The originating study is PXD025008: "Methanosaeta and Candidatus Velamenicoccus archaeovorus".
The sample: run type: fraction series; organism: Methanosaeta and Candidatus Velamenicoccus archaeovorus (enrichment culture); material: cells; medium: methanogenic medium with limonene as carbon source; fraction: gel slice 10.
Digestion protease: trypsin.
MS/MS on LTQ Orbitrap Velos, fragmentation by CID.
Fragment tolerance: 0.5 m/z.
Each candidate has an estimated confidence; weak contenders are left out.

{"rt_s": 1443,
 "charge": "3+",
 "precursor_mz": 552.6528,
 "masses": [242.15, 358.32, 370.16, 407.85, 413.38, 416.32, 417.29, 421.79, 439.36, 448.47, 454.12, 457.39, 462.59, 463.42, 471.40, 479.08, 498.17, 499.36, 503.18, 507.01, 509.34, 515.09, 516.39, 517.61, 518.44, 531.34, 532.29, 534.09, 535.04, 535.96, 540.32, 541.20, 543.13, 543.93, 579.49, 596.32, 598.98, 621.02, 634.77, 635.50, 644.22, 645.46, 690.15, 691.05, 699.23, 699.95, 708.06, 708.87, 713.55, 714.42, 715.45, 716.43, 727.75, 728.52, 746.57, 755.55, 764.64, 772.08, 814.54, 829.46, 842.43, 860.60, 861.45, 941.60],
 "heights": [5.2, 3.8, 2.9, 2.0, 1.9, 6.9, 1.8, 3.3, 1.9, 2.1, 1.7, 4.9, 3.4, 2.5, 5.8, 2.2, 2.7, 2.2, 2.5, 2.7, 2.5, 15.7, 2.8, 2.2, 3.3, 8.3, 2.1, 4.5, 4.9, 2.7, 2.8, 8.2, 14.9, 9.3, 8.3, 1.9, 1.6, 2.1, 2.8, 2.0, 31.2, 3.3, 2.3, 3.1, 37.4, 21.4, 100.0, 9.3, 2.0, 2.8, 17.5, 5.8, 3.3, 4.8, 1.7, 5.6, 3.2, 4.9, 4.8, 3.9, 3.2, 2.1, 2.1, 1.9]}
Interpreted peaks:
416.32 → y3
531.34 → y4
715.45 → y6
814.54 → y7
407.85 → y7 2+
579.49 → y10 2+
708.06 → y12 2+
772.08 → y13 2+
515.09 → y13 3+
242.15 → b2
370.16 → b3
714.42 → b6
842.43 → b7
421.79 → b7 2+
941.60 → b8
755.55 → b13 2+
644.22 → y11 2+ or y5
417.29 → y3 M+1
532.29 → y4 M+1
716.43 → y6 M+1
Peptide candidates:
1. LKQESQQVALDLRK	high
PTMs: none | Formula: C71H126N22O23 | Theoretical neutral mass: 1654.9366 Da | Error: -0.0 ppm | Explained intensity: 53% | Backbone bonds with an ion: 10 of 13 | Observed mass: 1654.937 Da